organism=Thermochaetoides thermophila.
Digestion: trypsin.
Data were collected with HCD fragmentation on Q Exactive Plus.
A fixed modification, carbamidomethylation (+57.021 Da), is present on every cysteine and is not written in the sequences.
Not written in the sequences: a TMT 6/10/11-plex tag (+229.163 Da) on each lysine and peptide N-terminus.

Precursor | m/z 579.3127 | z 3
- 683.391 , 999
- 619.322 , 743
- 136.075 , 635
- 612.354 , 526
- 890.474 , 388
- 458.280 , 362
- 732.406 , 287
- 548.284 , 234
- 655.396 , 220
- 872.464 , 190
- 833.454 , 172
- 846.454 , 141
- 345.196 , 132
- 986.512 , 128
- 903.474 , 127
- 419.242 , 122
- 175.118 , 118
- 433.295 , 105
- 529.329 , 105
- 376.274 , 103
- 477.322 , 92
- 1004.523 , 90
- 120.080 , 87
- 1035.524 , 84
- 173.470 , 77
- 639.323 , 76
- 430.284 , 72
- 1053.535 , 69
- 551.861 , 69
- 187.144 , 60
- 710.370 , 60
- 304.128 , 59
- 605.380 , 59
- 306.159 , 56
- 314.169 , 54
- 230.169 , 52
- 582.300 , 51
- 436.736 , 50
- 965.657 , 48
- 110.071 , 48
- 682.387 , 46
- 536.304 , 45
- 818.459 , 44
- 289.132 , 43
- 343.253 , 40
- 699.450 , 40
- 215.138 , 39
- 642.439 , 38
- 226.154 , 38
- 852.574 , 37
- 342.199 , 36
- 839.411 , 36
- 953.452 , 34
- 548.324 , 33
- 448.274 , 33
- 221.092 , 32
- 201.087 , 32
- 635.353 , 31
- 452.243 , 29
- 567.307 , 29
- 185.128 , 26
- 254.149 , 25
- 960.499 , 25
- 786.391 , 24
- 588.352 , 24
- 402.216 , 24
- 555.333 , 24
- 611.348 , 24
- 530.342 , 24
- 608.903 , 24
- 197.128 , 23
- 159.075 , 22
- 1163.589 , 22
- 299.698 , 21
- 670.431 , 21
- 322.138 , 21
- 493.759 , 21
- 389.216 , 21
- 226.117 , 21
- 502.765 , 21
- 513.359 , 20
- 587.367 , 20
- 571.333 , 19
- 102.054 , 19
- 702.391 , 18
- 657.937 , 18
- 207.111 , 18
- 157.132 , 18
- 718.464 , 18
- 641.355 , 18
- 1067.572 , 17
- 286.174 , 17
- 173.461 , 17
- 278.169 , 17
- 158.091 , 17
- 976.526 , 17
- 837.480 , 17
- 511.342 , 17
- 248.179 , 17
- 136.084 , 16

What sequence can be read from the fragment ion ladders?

The 3+ precursor ion, m/z 579.3127, has neutral mass 1734.916 Da.

y series, read from the C-terminus, starting from water plus a proton (19.018):
y1 175.118: +156.100 = R
y2 306.159: +131.041 = M
y3 419.242: +113.083 = L/I
y4 548.284: +129.042 = E
y5 619.322: +71.038 = A
y6 732.406: +113.084 = L/I
y7 833.454: +101.048 = T
y8 890.474: +57.020 = G
y9 1053.535: +163.061 = Y
From the last y ion up to MH+: 682.39 = a stretch of undetermined residues

For the b series, read from the N-terminus and start from a proton (1.007):
b1 345.196: +344.189 = D with the terminal +229.16
b2 458.280: +113.084 = L/I
b3 555.333: +97.053 = P
b4 612.354: +57.021 = G
b5 683.391: +71.037 = A
b6 846.454: +163.063 = Y
b7 903.474: +57.020 = G
b8 1004.523: +101.049 = T

The match is the peptide DIPGAYGTLAELMR. Its calculated mass is 1734.918 Da. Caveat: nothing in these steps tells L from I.

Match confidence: 0.99
Marked peaks: immonium E 102.054, immonium Y 136.075, internal-LA-28 157.132, y1-17 158.091, internal-GT 159.075, y1 175.118, internal-LA 185.128, internal-TL-28 187.144, internal-TL-18 197.128, internal-AE 201.087, internal-TL 215.138, internal-YG 221.092, internal-PGA 226.117, intact tag 230.169, internal-TLA 286.174, y2-17 289.132, internal-YGT-18 304.128, y2 306.159, internal-LAE 314.169, internal-YGT 322.138, b1 345.196, y3-17 402.216, y3 419.242, a2 430.284, y8-18^2 436.736, b2 458.280, y4 548.284, b3 555.333, y11-18^2 582.300, b4 612.354, y5 619.322, a5 655.396, b5 683.391, y6 732.406, a6 818.459, y7 833.454, b6 846.454, y8-18 872.464, y8 890.474, b7 903.474, a8 976.526, b8-18 986.512, b8 1004.523, y9-18 1035.524, y9 1053.535, y11-18 1163.589